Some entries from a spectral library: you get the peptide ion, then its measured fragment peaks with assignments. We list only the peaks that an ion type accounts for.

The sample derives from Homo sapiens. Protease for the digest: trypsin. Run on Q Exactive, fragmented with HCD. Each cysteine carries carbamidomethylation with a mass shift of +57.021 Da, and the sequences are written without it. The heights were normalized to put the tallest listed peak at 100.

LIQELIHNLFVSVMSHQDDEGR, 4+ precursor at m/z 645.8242
110.071 50 imm H
120.080 35 imm F
159.112 5 int. VS-CO
175.119 7 y1
187.107 5 int. VS
199.180 100 a2
225.097 5 int. SH
227.175 31 b2
232.140 14 y2
242.150 5 int. IQ
251.149 4 int. IH
252.108 10 int. HN
258.108 13 int. QE
353.183 4 int. IQE-H2O
355.233 6 b3
361.182 18 y3
365.190 6 int. IHN
371.191 11 int. IQE
428.679 11 y7^2
472.195 7 y8^2
476.206 9 y4
484.272 7 b4
537.715 9 y9^2
537.818 6 b9^2
587.248 6 y10^2
589.285 6 y20^4
589.534 9 y20^4 M+1
591.234 9 y5
597.356 5 b5
611.345 6 b10^2
624.283 9 y16^3
630.765 23 y11^2
641.569 5 precursor-NH3^4
641.818 5 precursor-NH3^4 M+1
680.299 21 y12^2
699.674 5 y18^3
702.265 4 y6-NH3
719.290 18 y6
742.690 13 y19^3
753.832 16 y13^2
785.378 67 y20^3
823.077 6 y21^3
856.351 13 y7
867.393 5 y15^2
935.926 9 y16^2
943.383 21 y8
961.543 5 b8
1173.492 4 y10
1260.523 13 y11
1359.587 5 y12
Conf.: near certain